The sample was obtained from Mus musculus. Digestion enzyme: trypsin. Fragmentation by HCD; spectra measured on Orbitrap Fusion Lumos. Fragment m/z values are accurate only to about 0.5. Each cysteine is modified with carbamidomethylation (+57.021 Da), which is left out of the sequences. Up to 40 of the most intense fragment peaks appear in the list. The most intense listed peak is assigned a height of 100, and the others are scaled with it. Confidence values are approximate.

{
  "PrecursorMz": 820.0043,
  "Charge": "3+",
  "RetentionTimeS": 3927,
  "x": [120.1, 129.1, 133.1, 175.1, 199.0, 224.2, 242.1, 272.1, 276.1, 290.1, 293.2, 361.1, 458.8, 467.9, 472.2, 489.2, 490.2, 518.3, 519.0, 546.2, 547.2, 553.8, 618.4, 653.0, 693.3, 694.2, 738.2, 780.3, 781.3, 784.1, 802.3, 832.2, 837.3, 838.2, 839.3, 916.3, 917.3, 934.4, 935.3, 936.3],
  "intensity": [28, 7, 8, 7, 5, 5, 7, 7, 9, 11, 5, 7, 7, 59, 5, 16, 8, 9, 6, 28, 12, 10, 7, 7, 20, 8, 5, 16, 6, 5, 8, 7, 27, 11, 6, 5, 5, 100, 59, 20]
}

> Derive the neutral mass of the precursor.
2456.991 Da, from (m/z − 1.00728) × 3.

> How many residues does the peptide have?
Its length is 22 residues.

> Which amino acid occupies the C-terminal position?
Arginine, symbol R.

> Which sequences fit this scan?
AGFQGERCEAECEPGSFGPGCR
Confidence in the match: confident

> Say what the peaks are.
175.1 y1
489.2 y4
546.2 y5
693.3 y6
780.3 y7
837.3 y8
934.4 y9
467.9 y9^2
129.1 b2
276.1 b3
518.3 b9^2
553.8 b10^2
618.4 b11^2
472.2 y4-NH3
916.3 y9-H2O
917.3 y9-NH3
802.3 b14-H2O^2
120.1 immonium F
547.2 y5 M+1
694.2 y6 M+1
781.3 y7 M+1
838.2 y8 M+1
935.3 y9 M+1